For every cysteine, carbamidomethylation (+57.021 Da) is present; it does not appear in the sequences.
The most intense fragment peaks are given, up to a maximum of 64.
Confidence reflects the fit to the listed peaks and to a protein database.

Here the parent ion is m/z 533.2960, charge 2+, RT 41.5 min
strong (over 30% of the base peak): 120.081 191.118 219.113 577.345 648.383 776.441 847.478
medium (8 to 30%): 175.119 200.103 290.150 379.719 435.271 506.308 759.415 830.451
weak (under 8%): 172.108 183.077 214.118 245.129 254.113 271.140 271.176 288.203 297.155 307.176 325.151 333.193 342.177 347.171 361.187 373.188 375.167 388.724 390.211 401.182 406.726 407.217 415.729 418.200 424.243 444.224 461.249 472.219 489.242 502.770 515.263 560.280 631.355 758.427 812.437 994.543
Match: AFAQAAAFLR
Certainty: 99%
Also possible: none found
Modified residues: none
Elemental formula: C50H76N14O12
Theoretical neutral mass: 1064.5767 Da
Precursor mass error: +0.7 ppm
Bond coverage: 9 of 9
Measured neutral mass: 1064.577 Da
Peak identities: y1 175.119, y2 288.203, y3 435.271, y4 506.308, y5 577.345, y6 648.383, y7 776.441, y7^2+ 388.724, y8 847.478, y8^2+ 424.243, y9 994.543, b2 219.113, b3 290.150, b5 489.242, b6 560.280, y2-NH3 271.176, y6-NH3 631.355, y7-NH3 759.415, y8-NH3 830.451, y8-NH3^2+ 415.729, b4-NH3 401.182, b5-NH3 472.219, a2 191.118, a5 461.249, int(AQ-CO) 172.108, int(AQ) 200.103, int(AAA) 214.118, int(AQA) 271.140, int(AQAA) 342.177, int(FAQ) 347.171, int(AAAF) 361.187, imm(F) 120.081

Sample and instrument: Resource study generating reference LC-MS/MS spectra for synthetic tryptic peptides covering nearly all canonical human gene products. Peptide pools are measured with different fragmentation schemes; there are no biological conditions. MS/MS fragmentation: HCD. No biological sample was used; the peptides were synthesised.